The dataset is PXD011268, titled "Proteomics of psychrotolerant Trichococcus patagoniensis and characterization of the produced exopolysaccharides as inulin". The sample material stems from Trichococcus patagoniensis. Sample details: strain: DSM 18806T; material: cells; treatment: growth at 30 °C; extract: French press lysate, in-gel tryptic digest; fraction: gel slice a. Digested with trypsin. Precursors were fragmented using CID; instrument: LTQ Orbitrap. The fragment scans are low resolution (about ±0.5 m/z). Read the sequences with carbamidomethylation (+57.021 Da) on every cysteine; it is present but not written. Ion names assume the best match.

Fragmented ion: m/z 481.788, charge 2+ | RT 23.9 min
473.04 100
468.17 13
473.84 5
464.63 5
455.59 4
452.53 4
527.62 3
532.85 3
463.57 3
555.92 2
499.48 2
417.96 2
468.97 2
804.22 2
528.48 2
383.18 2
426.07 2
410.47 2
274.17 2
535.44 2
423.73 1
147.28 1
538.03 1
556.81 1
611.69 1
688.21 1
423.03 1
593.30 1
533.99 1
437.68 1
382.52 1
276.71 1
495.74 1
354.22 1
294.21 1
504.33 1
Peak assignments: 473.04 (precursor-18^2)
Candidate sequences: {"QGIEFLKK": 0.90}
Modified residues: none
Chemical formula: C45H75N11O12
Theoretical neutral mass: 961.5597 Da
Explained intensity: 56%
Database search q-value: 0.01
Protein: 1,4-alpha-glucan branching enzyme GlgB (glgB, A0A2T5IN37)
Residues: 338-345
Protein's organism: Trichococcus patagoniensis
Observed mass: 961.561 Da
Residues the ladder does not order: Q1-K8